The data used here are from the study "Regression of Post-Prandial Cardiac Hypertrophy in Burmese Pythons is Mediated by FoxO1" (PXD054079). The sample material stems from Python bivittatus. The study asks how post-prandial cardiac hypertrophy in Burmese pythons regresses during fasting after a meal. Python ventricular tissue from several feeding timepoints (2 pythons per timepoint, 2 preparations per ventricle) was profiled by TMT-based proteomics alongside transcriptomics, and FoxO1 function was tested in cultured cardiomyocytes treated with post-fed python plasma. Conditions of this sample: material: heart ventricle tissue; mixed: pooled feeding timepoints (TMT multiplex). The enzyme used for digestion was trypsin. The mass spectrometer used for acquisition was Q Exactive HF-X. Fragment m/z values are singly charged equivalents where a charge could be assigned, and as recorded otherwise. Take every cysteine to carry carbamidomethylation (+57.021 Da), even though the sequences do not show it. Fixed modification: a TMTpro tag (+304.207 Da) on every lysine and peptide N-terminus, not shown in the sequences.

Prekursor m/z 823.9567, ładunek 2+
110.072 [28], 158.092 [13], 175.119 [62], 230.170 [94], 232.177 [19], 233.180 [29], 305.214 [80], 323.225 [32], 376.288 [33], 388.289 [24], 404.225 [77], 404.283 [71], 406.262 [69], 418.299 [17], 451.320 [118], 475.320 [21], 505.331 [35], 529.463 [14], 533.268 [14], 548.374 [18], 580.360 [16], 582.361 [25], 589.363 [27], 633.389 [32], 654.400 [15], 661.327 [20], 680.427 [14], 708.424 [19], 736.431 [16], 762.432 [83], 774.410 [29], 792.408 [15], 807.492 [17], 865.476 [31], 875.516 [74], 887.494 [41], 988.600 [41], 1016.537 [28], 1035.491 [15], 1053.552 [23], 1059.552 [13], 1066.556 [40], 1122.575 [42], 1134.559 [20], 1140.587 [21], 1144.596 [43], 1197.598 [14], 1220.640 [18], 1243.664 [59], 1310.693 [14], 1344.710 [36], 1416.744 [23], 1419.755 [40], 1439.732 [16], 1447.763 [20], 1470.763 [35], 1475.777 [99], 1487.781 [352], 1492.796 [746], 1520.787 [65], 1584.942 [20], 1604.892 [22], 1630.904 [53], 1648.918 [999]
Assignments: 451.32 -> y1; 582.36 -> y2; 404.28 -> b1; 475.32 -> b2; 589.36 -> b3; 736.43 -> b4; 865.48 -> b5; 376.29 -> a1; 305.21 -> cleaved tag
Possible sequences:
- VANFEEAMK | 90%
Mods: only the fixed ones
Chemical formula: C61[13C]14H121N13[15N]4O21S
Theoretical neutral mass: 1645.8995 Da
Intensity explained: 10%
Cleavages seen: 7 of 8
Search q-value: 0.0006
Source protein: Collagen alpha-3(VI) chain isoform X1 (COL6A3, A0A9F5IM57)
Precursor neutral mass: 1645.899 Da